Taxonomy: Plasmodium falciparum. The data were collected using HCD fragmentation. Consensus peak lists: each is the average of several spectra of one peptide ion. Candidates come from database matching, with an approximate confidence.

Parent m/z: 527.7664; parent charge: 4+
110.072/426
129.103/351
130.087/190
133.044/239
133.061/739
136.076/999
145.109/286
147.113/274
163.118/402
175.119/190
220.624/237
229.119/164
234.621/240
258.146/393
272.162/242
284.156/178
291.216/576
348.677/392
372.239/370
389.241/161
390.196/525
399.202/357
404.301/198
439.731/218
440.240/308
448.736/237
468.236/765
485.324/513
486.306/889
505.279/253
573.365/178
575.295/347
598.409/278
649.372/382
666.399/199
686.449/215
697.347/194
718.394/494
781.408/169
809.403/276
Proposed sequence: (itraq4)-NFYQYVSEWDANK(itraq4)R (tentative, 60%)
Marked peaks:
136.076,imm(Y)
145.109,cleaved tag
175.119,y1
575.295,y8 2+
697.347,b4